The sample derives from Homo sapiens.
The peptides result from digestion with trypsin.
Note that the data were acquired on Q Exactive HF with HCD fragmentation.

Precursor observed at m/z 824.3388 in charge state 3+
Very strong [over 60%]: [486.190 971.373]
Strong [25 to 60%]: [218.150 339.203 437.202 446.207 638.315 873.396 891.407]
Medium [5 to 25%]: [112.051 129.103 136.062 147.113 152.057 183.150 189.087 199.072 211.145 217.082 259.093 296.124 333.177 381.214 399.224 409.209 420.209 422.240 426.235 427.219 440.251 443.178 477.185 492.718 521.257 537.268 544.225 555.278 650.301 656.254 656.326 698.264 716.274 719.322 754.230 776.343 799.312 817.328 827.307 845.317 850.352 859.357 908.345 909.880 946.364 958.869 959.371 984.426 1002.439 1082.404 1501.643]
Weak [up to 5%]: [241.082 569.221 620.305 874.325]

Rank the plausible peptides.
ESPLQTPTEDGSEEPGS[Phospho]ETSDAK
Estimated probability: 99%

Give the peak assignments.
129.103 → y1-H2O
147.113 → y1
183.150 → int. PL-CO
189.087 → a2
199.072 → b2-H2O
211.145 → int. PL
217.082 → b2
218.150 → y2
241.082 → int. EE-H2O
259.093 → int. EE
296.124 → b3-H2O
333.177 → y3
339.203 → int. PLQ
399.224 → a4
409.209 → b4-H2O
420.209 → y4
426.235 → int. SPLQ
427.219 → b4
437.202 → y9-H3PO4^2
440.251 → int. PLQT
443.178 → int. PTED
477.185 → y9-H2O^2
486.190 → y9^2
521.257 → y5
537.268 → b5-H2O
555.278 → b5
638.315 → b6-H2O
650.301 → y6
656.326 → b6
719.322 → y7-H3PO4
776.343 → y8-H3PO4
859.357 → y17-H3PO4^2
873.396 → y9-H3PO4
874.325 → y8
908.345 → y17^2
909.880 → y18-H3PO4^2
958.869 → y18^2
959.371 → y18^2 M+1
971.373 → y9
1002.439 → y10-H3PO4
1082.404 → y10-H2O

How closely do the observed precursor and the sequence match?
m/z calculated: 824.3376. Resulting error: +1.5 ppm.

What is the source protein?
Microtubule-associated protein tau (MAPT, P10636), residues 45 to 67.

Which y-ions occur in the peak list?
y1, y2, y3, y4, y5, y6, y8, y9, y17 and y18.

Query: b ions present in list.
b2, b4, b5 and b6.